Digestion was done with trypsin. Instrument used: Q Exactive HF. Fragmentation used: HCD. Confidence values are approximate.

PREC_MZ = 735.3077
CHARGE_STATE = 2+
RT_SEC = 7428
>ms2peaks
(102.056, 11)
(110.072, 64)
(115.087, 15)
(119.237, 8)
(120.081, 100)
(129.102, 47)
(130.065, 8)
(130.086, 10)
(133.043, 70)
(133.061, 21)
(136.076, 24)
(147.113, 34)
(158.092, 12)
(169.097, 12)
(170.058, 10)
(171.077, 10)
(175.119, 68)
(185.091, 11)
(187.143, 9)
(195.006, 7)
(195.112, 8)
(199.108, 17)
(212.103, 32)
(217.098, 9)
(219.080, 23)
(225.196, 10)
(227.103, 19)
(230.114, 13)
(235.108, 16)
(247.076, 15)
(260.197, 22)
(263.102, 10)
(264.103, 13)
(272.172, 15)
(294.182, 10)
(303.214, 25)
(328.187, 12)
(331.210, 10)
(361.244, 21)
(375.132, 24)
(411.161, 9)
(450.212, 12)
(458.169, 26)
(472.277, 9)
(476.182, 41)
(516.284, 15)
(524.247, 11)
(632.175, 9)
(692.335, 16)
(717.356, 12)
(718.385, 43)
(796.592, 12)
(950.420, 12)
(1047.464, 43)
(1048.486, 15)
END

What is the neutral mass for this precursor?
1468.601 Da, found by subtracting 1.00728 from the m/z and multiplying the difference by 2.

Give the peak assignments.
y1	175.12
y2	303.21
y5	692.34
y7	950.42
y8	1047.46
y8²⁺	524.25
b2	263.10
y1-NH3	158.09
a2	235.11
immonium E	102.06
immonium F	120.08
immonium C(cam)	133.04

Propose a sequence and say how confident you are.
1. FDC[Carbamidomethyl]PEEEMEKR, probability 0.99

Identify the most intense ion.
The peak at m/z 120.081 is immonium F: the immonium ion of phenylalanine.